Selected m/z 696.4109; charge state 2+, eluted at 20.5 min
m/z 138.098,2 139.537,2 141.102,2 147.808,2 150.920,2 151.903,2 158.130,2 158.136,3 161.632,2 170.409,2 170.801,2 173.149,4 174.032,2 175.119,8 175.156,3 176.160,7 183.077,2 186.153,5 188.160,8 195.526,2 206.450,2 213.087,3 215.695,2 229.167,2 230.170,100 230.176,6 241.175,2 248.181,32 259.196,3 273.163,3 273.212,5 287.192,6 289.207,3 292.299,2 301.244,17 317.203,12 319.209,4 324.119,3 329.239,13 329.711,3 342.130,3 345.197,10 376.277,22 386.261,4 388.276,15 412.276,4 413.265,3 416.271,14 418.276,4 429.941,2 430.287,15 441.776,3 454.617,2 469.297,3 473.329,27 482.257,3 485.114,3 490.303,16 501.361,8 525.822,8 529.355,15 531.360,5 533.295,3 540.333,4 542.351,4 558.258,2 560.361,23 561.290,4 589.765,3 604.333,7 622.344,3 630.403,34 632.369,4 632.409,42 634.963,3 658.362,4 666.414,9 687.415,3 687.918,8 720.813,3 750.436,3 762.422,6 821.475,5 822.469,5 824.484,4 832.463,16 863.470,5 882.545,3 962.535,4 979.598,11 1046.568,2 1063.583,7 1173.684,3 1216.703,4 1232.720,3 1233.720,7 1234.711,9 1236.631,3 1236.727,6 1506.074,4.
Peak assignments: 376.277 y1 +K(tmt), 473.329 y2 +P, 560.361 y3 +S, 762.422 y5 +SD, 863.470 y6 +T, 962.535 y7 +V, 1063.583 y8 +T, 329.239 b1 +(tmt)-V, 430.287 b2 +T, 529.355 b3 +V, 630.403 b4 +T, 832.463 b6 +SD, 542.351 y3-H2O, 658.362 y4-NH3, 412.276 b2-H2O, 301.244 a1, 501.361 a3, 230.170 tag ion
Putative peptide: (tmt)-VTVTSDSPK(tmt)
Estimated confidence: 99%
Next best: nothing close
Calculated monoisotopic mass: 1390.8073 Da; Bond coverage: 7 of 8; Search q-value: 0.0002; Organism: Rattus norvegicus; Residues whose order the peaks leave open: S5-D6

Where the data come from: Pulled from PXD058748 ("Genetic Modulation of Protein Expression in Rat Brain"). The material is from Rattus norvegicus. Recorded for this sample: material: whole brain. Protein cleavage by trypsin. The measurements used Orbitrap Fusion as the mass spectrometer and HCD for fragmentation.